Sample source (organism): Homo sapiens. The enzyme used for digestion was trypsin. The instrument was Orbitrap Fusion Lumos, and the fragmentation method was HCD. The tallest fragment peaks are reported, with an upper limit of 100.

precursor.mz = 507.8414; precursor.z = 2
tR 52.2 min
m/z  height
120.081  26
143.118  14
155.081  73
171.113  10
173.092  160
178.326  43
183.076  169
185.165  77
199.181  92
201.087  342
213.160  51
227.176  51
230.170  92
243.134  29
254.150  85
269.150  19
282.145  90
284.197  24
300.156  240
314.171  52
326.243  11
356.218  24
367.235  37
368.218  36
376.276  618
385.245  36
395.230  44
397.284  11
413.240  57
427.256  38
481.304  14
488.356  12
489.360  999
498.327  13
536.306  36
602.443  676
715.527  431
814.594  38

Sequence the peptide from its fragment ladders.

Precursor m/z 507.8414, charge 2+, neutral mass 1013.668 Da.

The y series goes from the C-terminus, and its starting value is water plus a proton (19.018):
y1 376.276: +357.258 = K(+229.16)
y2 489.360: +113.084 = L/I
y3 602.443: +113.083 = L/I
y4 715.527: +113.084 = L/I
y5 814.594: +99.067 = V
MH+ minus the last y ion: 200.08 = maybe A + E; order not shown

From a start of one proton (1.007), the b ions read from the N-terminal end:
b2 201.087: +200.080 = maybe A + E; order not shown
b3 300.156: +99.069 = V
b4 413.240: +113.084 = L/I
From the last b ion to the whole peptide (MH+, less water): 583.42 = unidentified residues

These singly charged ions give only part of the sequence: <200.080>VLLLK(tmt). Any L could be I.

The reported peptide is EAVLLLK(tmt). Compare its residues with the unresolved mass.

EA weighs 200.080, for the gap of 200.080.
Calculated mass 1013.669 Da; observed 1013.668 Da.

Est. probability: 98%
Identified fragments: int AV-CO at 143.118 | int AV at 171.113 | a2 at 173.092 | b2-H2O at 183.076 | int VL-CO at 185.165 | int LL-CO at 199.181 | b2 at 201.087 | int VL at 213.160 | int LL at 227.176 | intact tag at 230.170 | b3-H2O at 282.145 | int AVL at 284.197 | b3 at 300.156 | int VLL at 326.243 | y1 at 376.276 | a4 at 385.245 | b4-H2O at 395.230 | int AVLL at 397.284 | b4 at 413.240 | y2 at 489.360 | y3 at 602.443 | y4 at 715.527 | y5 at 814.594